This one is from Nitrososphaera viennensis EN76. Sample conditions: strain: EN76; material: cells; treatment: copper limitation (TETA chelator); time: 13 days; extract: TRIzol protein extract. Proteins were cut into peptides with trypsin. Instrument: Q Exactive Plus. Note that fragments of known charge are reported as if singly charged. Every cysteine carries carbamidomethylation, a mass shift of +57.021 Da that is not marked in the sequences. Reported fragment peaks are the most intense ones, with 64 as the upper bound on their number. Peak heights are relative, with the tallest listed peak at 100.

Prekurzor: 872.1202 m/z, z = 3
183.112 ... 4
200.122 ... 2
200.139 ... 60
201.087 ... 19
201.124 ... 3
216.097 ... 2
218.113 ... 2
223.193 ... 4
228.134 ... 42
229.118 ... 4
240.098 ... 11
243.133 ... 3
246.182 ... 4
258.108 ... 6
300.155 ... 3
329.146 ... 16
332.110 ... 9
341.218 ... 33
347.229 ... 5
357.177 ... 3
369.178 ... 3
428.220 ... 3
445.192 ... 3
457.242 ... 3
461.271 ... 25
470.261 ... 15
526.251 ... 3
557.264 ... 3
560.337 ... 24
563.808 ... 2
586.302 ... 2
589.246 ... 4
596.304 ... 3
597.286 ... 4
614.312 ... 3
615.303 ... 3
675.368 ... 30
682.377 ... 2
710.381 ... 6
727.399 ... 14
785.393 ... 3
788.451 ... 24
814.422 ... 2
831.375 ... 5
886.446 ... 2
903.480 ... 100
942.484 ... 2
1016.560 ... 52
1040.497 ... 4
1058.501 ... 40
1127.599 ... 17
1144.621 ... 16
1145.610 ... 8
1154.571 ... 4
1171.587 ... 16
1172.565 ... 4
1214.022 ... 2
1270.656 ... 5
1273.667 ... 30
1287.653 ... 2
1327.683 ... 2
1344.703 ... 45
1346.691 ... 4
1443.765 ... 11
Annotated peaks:
* 246.182 = y2 +VK
* 347.229 = y3 +T
* 461.271 = y4 +N
* 560.337 = y5 +V
* 675.368 = y6 +D
* 788.451 = y7 +L
* 903.480 = y8 +D
* 1016.560 = y9 +L
* 1144.621 = y10 +Q
* 1273.667 = y11 +E
* 1344.703 = y12 +A
* 1443.765 = y13 +V
* 228.134 = b2 +NL
* 341.218 = b3 +L
* 470.261 = b4 +E
* 614.312 = b6 +SG
* 727.399 = b7 +I
* 814.422 = b8 +S
* 1058.501 = b10 +ED
* 1171.587 = b11 +L
* 1270.656 = b12 +V
* 886.446 = y8-NH3
* 1127.599 = y10-NH3
* 563.808 = y10-H2O^2+
* 1327.683 = y12-NH3
* 596.304 = b6-H2O
* 597.286 = b6-NH3
* 1040.497 = b10-H2O
* 200.139 = a2
* 183.112 = internal IS-H2O
* 201.087 = internal AE
* 201.124 = internal IS
* 216.097 = internal NT
* 229.118 = internal DL
* 240.098 = internal EQ-H2O
* 243.133 = internal LE
* 258.108 = internal EQ
* 300.155 = internal VAE
* 329.146 = internal AEQ
* 332.110 = internal SED
* 357.177 = internal QLD
* 445.192 = internal ISED
Peptide: NLLESGISEDLVAEQLDLDVNTVK
Certainty: confident, 99%
Mods: none
Molecular formula: C112H188N28O43
Theoretical neutral mass: 2613.3385 Da
Error: +0.1 ppm
Share of listed intensity explained: 91%
Backbone bonds with an ion: 19 of 23
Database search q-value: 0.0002
Measured neutral mass: 2613.339 Da
Order not shown by the fragments: N1-L2, S5-G6, E9-D10, V23-K24